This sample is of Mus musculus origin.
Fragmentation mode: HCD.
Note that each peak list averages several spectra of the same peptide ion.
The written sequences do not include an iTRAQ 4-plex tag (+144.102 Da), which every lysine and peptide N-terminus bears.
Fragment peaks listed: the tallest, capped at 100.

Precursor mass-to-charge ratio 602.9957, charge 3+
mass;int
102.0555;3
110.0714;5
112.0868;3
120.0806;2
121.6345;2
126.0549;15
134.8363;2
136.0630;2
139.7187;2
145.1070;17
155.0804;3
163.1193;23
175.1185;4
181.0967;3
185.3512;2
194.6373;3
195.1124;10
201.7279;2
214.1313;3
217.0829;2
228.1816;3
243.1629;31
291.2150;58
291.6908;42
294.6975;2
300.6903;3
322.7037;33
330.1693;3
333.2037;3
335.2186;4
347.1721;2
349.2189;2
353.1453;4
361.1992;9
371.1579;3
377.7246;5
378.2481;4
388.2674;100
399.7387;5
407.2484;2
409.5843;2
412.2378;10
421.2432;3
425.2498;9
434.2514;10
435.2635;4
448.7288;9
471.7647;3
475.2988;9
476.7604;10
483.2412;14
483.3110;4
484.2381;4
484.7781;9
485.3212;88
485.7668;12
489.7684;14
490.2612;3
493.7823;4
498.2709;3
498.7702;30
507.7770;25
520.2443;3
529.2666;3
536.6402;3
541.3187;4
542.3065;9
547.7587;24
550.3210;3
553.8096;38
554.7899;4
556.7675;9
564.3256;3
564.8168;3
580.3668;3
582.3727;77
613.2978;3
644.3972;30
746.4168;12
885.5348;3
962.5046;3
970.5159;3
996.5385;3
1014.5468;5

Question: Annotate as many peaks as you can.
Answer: 291.22 y1 | 388.27 y2 | 194.64 y2(2+) | 485.32 y3 | 243.16 y3(2+) | 582.37 y4 | 291.69 y4(2+) | 484.78 y8(2+) | 448.73 b6(2+) | 556.77 b8(2+) | 613.30 b9(2+) | 644.40 b4-H3PO4 | 322.70 b4-H3PO4(2+) | 399.74 b6-H3PO4(2+) | 483.24 b7-H2O(2+) | 1014.55 b8-H3PO4 | 507.78 b8-H3PO4(2+) | 547.76 b8-H2O(2+) | 564.33 b9-H3PO4(2+) | 155.08 int. PG | 195.11 int. PP | 217.08 int. SE | 330.17 int. SEL | 371.16 int. PGSE | 484.24 int. PGSEL | 102.06 E immonium | 145.11 whole tag

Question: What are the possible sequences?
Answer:
#1 KGTS[Phospho]PGSELPPPK (confidence 0.90)
#2 KGT[Phospho]SPGSELPPPK (confidence 0.10)
The peaks do not settle the modification site.